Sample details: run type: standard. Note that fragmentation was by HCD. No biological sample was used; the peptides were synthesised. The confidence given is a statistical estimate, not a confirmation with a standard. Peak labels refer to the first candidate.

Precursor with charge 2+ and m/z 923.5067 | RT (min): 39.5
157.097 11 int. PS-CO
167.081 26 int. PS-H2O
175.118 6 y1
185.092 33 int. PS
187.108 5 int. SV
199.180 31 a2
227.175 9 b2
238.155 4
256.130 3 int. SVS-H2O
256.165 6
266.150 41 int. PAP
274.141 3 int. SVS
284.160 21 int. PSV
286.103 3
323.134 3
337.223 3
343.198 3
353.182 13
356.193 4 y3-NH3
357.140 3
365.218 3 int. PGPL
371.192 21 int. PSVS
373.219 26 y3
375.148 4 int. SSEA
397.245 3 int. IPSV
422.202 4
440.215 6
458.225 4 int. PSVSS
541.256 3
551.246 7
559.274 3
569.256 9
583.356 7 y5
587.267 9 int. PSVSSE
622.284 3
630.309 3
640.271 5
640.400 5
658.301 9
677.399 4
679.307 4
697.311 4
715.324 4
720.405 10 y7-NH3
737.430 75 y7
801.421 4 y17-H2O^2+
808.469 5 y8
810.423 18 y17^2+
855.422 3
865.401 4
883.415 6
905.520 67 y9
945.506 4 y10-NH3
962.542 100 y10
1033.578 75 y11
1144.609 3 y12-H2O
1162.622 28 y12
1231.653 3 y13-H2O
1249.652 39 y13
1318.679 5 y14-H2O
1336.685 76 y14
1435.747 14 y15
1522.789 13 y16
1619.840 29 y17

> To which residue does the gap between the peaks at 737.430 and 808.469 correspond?
gap=71.039; residue=alanine (A); residue mass=71.037

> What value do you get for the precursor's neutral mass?
A neutral mass of 1844.999 Da follows from (m/z − 1.00728) × 2.

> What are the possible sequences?
LIPSVSSEAGPAPGPLPTR
Conf.: confident, 99%
Competing matches: none